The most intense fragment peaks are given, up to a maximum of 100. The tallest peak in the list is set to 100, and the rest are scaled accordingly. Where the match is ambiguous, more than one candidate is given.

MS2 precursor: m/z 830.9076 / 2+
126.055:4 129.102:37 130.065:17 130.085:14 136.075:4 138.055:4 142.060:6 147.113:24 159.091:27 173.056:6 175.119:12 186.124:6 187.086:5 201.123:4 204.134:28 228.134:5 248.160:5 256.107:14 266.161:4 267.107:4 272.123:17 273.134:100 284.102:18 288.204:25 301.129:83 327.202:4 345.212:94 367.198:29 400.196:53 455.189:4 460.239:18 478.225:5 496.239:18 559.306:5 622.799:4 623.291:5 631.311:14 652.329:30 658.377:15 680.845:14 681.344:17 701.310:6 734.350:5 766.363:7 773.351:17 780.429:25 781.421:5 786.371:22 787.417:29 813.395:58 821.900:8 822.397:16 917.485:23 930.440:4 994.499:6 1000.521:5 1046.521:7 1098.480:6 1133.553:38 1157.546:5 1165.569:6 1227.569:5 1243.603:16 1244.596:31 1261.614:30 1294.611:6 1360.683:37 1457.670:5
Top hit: NWVQSEHKGVEYGK, probability 0.99
Modified residues: none
Formula: C74H109N21O23
Share of listed intensity explained: 64%
Bonds covered: 11 of 13
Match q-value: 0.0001
Neutral mass: 1659.801 Da
Order not shown by the fragments: N1-W2, G9-V10
Marked peaks: 129.102 = y1-H2O+, 130.085 = y1-NH3+, 136.075 = imm(Y), 147.113 = y1+, 159.091 = imm(W), 186.124 = y2-H2O+, 204.134 = y2+, 228.134 = int VQ, 266.161 = int HK, 267.107 = int EH, 273.134 = a2+, 284.102 = b2-NH3+, 301.129 = b2+, 367.198 = y3+, 400.196 = b3+, 478.225 = y4-H2O+, 496.239 = y4+, 622.799 = y11-NH3++, 631.311 = y11++, 652.329 = y6+, 680.845 = y12++, 681.344 = y12++ isotope, 780.429 = y7+, 821.900 = precursor-H2O++, 822.397 = precursor-NH3++, 917.485 = y8+, 1046.521 = y9+, 1133.553 = y10+, 1165.569 = b10+, 1243.603 = y11-H2O+, 1244.596 = y11-NH3+, 1261.614 = y11+, 1294.611 = b11+, 1360.683 = y12+, 1457.670 = b12+

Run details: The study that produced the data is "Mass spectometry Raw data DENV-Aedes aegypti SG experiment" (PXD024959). Organisms in this study: Aedes aegypti and Dengue virus. Enzyme used for proteolysis: trypsin.